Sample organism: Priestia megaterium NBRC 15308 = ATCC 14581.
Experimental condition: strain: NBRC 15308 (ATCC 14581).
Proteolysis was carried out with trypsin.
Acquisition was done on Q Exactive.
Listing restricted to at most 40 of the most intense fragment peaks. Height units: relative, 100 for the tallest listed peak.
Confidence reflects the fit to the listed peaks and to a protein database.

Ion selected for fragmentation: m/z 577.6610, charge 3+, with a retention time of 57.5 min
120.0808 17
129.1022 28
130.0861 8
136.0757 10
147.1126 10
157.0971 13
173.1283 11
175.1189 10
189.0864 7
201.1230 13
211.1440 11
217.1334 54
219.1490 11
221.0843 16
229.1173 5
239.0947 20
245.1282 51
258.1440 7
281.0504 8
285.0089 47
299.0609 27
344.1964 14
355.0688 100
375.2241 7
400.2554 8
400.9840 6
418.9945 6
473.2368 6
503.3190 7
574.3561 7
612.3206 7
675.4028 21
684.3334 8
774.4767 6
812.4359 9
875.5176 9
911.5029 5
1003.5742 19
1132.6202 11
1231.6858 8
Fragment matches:
a2+ 129.1022
y6+ 675.4028
y10+ 1003.5742
imm F 120.0808
internal VPF 344.1964
b2+ 157.0971
y11+ 1132.6202
y1+ 147.1126
y8+ 875.5176
y1-NH3+ 130.0861
internal VTAK 400.2554
y12+ 1231.6858
y5+ 574.3561
y3+ 375.2241
y2-H2O+ 258.1440
y4+ 503.3190
y7+ 774.4767
internal PFVE 473.2368
First choice: VGVPFVEGATVTAKVEK
Confidence: 99%
Elemental formula: C79H131N19O24; Theoretical neutral mass: 1729.9614 Da; Intensity explained: 32%; Cleavages seen: 11 of 16; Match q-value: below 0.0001; From protein: Large ribosomal subunit protein bL21 (rplU, A0A0B6AJ11); Organism: Priestia megaterium; Precursor neutral mass: 1729.961 Da; Order taken from the database: V1-G2, V3-F5, G8-A9, V15-E16